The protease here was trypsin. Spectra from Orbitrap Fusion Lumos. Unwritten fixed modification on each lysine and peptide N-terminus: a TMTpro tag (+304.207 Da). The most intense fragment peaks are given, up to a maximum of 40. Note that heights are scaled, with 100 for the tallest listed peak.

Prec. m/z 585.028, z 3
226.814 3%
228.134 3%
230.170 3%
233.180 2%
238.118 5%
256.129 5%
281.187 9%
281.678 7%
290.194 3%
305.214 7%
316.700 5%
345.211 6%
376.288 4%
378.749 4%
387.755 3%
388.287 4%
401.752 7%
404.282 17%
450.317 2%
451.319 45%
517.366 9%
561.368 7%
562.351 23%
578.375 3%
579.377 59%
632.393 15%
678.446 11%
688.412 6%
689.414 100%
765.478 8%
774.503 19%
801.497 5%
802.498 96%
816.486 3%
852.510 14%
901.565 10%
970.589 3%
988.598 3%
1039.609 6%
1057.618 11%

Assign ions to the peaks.
228.13 internal VQ; 281.68 y2-NH3²⁺; 290.19 y2²⁺; 305.21 whole tag; 376.29 a1; 404.28 b1; 451.32 y1; 517.37 b2; 561.37 y2-H2O; 562.35 y2-NH3; 579.38 y2; 632.39 b3; 678.45 y3; 689.41 b4; 765.48 y4; 774.50 a5; 802.50 b5; 852.51 y5; 901.57 b6; 970.59 b7-H2O; 988.60 b7; 1057.62 b8-H2O

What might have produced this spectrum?
VLDGIVSSVQK [high]

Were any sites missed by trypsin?
None.

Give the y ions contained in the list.
y1, y2, y3, y4 and y5.

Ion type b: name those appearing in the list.
b1, b2, b3, b4, b5, b6 and b7.

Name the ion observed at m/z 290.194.
m/z 290.194 is assigned as y2²⁺, that is, the last 2 residues (QK), charge 2+.